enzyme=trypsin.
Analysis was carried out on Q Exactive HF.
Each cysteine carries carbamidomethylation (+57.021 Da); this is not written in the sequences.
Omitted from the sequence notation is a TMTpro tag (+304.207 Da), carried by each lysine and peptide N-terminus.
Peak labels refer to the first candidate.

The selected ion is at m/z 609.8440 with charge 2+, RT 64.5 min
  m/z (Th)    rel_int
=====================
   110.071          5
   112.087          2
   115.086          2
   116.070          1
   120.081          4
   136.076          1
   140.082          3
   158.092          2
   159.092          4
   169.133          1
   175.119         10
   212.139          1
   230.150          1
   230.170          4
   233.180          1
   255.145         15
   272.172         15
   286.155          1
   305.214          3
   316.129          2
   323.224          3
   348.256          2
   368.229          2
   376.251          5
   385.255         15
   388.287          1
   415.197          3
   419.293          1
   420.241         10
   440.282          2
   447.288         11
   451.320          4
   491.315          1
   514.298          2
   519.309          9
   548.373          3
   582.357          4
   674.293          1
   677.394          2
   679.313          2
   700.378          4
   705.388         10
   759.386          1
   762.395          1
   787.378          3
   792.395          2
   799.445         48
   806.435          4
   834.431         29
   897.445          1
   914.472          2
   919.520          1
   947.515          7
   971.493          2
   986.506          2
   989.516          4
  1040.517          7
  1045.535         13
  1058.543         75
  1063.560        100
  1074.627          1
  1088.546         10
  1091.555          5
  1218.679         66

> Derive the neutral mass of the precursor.
1217.673 Da, i.e. (m/z − 1.00728) × 2.

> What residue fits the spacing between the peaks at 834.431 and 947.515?
The gap comes to 113.084. The residue that fits is leucine or isoleucine (L/I), residue mass 113.084.

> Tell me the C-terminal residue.
Arginine [R].

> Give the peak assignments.
m/z 112.087: immonium R-NH3
m/z 158.092: y1-NH3
m/z 159.092: immonium W
m/z 175.119: y1
m/z 255.145: y2-NH3
m/z 272.172: y2
m/z 305.214: whole tag
m/z 368.229: y3-NH3
m/z 385.255: y3
m/z 415.197: int VWE
m/z 420.241: b1
m/z 491.315: a2
m/z 514.298: y4
m/z 519.309: b2
m/z 677.394: a3
m/z 700.378: y5
m/z 705.388: b3
m/z 799.445: y6
m/z 806.435: a4
m/z 834.431: b4
m/z 919.520: a5
m/z 947.515: b5
m/z 1218.679: parent

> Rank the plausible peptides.
1) DVWEIPR	99%

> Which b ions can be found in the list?
b1, b2, b3, b4 and b5.

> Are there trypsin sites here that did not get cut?
Count: 0.

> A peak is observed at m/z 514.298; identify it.
At m/z 514.298: y4, corresponding to the last 4 residues (EIPR), charge 1+.

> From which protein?
Tyrosine-protein kinase Fyn (Fyn, Q62844), residues 262 to 268.